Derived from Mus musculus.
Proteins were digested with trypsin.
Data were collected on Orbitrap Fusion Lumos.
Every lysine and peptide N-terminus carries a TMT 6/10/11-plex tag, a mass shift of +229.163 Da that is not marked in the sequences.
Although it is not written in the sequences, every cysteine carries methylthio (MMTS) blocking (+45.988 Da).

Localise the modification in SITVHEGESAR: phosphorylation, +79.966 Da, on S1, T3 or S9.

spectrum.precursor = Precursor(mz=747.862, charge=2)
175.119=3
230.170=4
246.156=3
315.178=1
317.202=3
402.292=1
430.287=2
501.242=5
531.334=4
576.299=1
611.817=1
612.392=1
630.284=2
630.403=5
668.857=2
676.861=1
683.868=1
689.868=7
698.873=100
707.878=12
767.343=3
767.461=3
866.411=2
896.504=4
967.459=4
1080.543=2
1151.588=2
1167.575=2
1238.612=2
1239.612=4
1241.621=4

Modification site S9, peptide SITVHEGES[+79.9663]AR. The modification must be on S9, not on T3, to fit b3 at 531.334, b4 at 630.403 and b6 at 896.504. S9 accounts for b3 at 531.334, b4 at 630.403 and b6 at 896.504, which S1 cannot do.

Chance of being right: 0.99
Marked peaks: 175.119 y1 +R; 246.156 y2 +A; 317.202 b1 +S; 430.287 b2 +I; 531.334 b3 +T; 630.403 b4 +V; 767.461 b5 +H; 896.504 b6 +E; 315.178 y3-H3PO4; 501.242 y5-H3PO4; 630.284 y6-H3PO4; 767.343 y7-H3PO4; 866.411 y8-H3PO4; 967.459 y9-H3PO4; 1080.543 y10-H3PO4; 612.392 b4-H2O; 1151.588 b9-H3PO4; 576.299 b9-H3PO4++; 611.817 b10-H3PO4++; 402.292 a2; 698.873 prec-H3PO4++; 230.170 tag ion